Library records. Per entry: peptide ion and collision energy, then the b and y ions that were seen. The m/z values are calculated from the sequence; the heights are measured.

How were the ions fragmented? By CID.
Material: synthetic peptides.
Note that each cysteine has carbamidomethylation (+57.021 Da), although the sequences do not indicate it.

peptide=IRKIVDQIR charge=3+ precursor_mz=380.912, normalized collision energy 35
175.119  11 y1
199.647  4 b3++
256.189  20 b4++
266.148  4 y4++
270.192  7 b2
288.203  17 y2
305.724  24 b5++
315.682  8 y5++
363.237  72 b6++
372.224  21 y6++
398.287  32 b3
416.262  83 y3
427.266  3 b7++
436.272  18 y7++
483.808  11 b8++
511.371  21 b4
514.322  13 y8++
531.289  100 y4
610.440  7 b5
630.357  25 y5
725.467  1 b6
743.441  1 y6

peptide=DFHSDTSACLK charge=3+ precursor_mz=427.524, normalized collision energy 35
130.602  2 y2++
147.113  4 y1
210.617  1 y3++
244.100  2 b4++
246.136  15 y4++
260.197  7 y2
263.103  3 b2
289.652  48 y5++
301.614  10 b5++
340.176  16 y6++
352.138  54 b6++
395.654  45 b7++
397.689  5 y7++
400.162  9 b3
420.228  39 y3
487.194  6 b4
491.265  100 y4
509.735  12 y9++
511.188  3 b9++
567.730  5 b10++
578.297  71 y5
583.269  3 y10++
602.221  16 b5
679.344  4 y6
703.268  25 b6
790.300  3 b7

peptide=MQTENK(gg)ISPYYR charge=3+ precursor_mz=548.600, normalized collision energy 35
260.106  12 b2
299.653  20 y4++
338.182  3 y2
343.169  22 y5++
361.154  4 b3
399.711  2 y6++
423.692  7 b6++
480.234  20 b7++
490.197  6 b4
501.246  15 y3
520.780  6 y7++
523.750  28 b8++
577.801  6 y8++
598.298  69 y4
604.240  8 b5
642.323  3 y9++
685.330  100 y5
692.846  41 y10++
756.876  7 y11++
798.414  11 y6
846.377  5 b6
959.461  6 b7
1046.494  4 b8

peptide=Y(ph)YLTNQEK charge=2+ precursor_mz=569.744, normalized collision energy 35
276.155  5 y2
366.698  2 y6++
404.214  9 y3
407.100  56 b2
448.230  4 y7++
518.257  29 y4
520.184  42 b3
619.305  99 y5
621.232  20 b4
732.389  100 y6
735.275  4 b5
863.333  7 b6
895.452  3 y7
992.376  16 b7

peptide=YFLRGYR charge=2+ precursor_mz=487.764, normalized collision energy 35
175.119  54 y1
276.156  7 y4++
311.139  71 b2
332.698  32 y5++
338.182  12 y2
395.204  100 y3
400.708  5 b6++
406.232  39 y6++
424.223  7 b3
551.305  7 y4
580.324  41 b4
637.346  15 b5
664.389  20 y5
800.409  98 b6
811.457  5 y6

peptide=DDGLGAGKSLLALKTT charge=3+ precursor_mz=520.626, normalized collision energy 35
221.113  8 y2
231.061  8 b2
267.168  4 y5++
288.083  14 b3
323.710  32 y6++
349.208  20 y3
357.674  4 b8++
380.252  6 y7++
401.167  38 b4
423.768  4 y8++
458.188  54 b5
462.292  86 y4
514.275  24 b11++
529.225  8 b6
533.329  100 y5
549.793  54 b12++
551.845  18 y11++
580.356  94 y12++
586.247  4 b7
606.335  32 b13++
636.898  8 y13++
646.413  62 y6
665.409  42 y14++
670.383  44 b14++
714.342  10 b8
720.906  70 b15++
722.922  4 y15++
801.374  8 b9
846.529  2 y8
914.458  34 b10
1027.542  4 b11
1211.663  4 b13

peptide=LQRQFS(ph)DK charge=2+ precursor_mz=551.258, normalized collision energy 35
242.150  15 b2
262.140  38 y2
337.193  3 b5++
398.251  43 b3
420.692  3 b6++
429.138  60 y3
430.687  20 y6++
478.205  36 b7++
494.716  25 y7++
526.310  73 b4
576.207  15 y4
673.378  100 b5
704.265  20 y5
840.376  13 b6
860.366  26 y6
955.403  40 b7

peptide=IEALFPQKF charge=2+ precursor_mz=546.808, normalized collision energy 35
166.086  4 y1
243.134  38 b2
294.181  24 y2
314.171  36 b3
333.684  1 y5++
390.226  2 y6++
422.240  4 y3
425.745  4 y7++
427.255  25 b4
464.269  16 b8++
490.266  4 y8++
519.293  100 y4
574.324  55 b5
666.361  55 y5
671.376  3 b6
779.445  17 y6
799.435  21 b7
850.482  91 y7
927.530  18 b8
979.525  8 y8

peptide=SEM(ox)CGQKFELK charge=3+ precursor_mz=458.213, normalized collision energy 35
217.082  8 b2
260.197  11 y2
332.705  1 y5++
419.165  3 b7++
425.245  3 y7++
505.260  8 y8++
536.308  2 y4
557.221  5 b9++
578.778  100 y9++
643.299  9 y10++
709.228  1 b6

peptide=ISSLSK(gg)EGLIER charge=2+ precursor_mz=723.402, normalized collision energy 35
288.155  4 b3
304.162  29 y2
365.708  2 b6++
401.239  4 b4
417.246  49 y3
430.230  3 b7++
458.740  5 b8++
479.769  7 y7++
488.271  4 b5
515.282  3 b9++
523.285  32 y8++
530.330  22 y4
579.828  35 y9++
587.351  98 y5
623.344  100 y10++
636.346  5 b11++
666.859  85 y11++
716.394  61 y6
730.409  8 b6
859.452  35 b7
916.473  11 b8
958.532  48 y7
1029.557  31 b9
1045.564  85 y8
1142.642  30 b10
1158.648  12 y9
1245.680  8 y10
1271.684  16 b11
1332.712  2 y11

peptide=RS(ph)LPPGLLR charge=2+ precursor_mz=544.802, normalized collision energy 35
175.119  11 y1
288.203  6 y2
324.107  20 b2
326.711  2 y6++
401.287  3 y3
437.191  5 b3
458.309  4 y4
466.752  3 y8++
534.244  1 b4
555.361  9 y5
652.414  100 y6
688.318  2 b6
765.498  39 y7
801.402  6 b7
914.486  12 b8
932.497  4 y8

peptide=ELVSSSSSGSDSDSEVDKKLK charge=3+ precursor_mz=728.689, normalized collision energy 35
429.234  7 b4
516.266  3 b5
574.812  1 y10++
690.330  2 b7
704.352  9 y13++
747.868  7 y14++
791.384  12 y15++
834.900  20 y16++
878.416  100 y17++
1019.477  3 b20++
1028.008  1 y20++

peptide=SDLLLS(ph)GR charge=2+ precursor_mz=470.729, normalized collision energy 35
175.119  7 y1
203.066  12 b2
232.140  10 y2
316.150  53 b3
369.699  38 y6++
399.139  55 y3
427.213  4 y7++
429.234  62 b4
512.223  100 y4
542.318  33 b5
625.307  55 y5
709.317  1 b6
738.391  29 y6